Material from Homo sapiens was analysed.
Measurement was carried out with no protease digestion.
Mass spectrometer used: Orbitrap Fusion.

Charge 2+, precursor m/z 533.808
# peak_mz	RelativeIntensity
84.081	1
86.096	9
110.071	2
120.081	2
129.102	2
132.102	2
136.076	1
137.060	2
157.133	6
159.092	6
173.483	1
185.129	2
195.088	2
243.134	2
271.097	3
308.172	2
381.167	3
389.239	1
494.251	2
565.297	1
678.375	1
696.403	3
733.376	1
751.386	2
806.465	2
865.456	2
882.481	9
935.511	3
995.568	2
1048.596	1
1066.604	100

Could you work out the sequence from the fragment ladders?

Taking the precursor at m/z 533.808 with its charge of 2+, we get a neutral mass of 1065.601 Da.

Start at 19.018 (water plus a proton) and follow the y series from the C-terminus:
y1 132.102: +113.084 = L/I
y3 389.239: +257.137 = possibly E + K, or R + T (order not shown)
y? 696.403: +307.164 = a gap (residues unknown)
y? 882.481: +186.078 = W
y? 995.568: +113.087 = L/I
Interval from the last y ion to the full peptide (MH+): 71.04 = A

b ions read from the N-terminal end; the starting point is a proton (1.007):
b2 185.129: +184.122 = possibly A + L/I (order not shown)
b? 678.375: +493.246 = a gap (residues unknown)
b? 806.465: +128.090 = K
b? 935.511: +129.046 = E
What remains between the final b ion and the whole peptide (MH+, less water)? 113.09 = L/I

Partial sequence: ALW{307.164}KEL. L = Leu or Ile.

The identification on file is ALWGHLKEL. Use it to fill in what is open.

Gap 307.164 -> GHL (307.164)
Peptide mass: 1065.597 Da (calculated).

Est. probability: 99%
What each peak is: 132.102 y(1), 389.239 y(3), 696.403 y(6), 882.481 y(7), 995.568 y(8), 185.129 b(2), 678.375 b(6), 806.465 b(7), 935.511 b(8), 243.134 y(2)-H2O, 865.456 y(7)-NH3, 157.133 a(2), 1066.604 precursor, 308.172 int(GHL), 381.167 int(WGH), 494.251 int(LWGH), 84.081 immonium K-NH3, 86.096 immonium L/I, 110.071 immonium H, 159.092 immonium W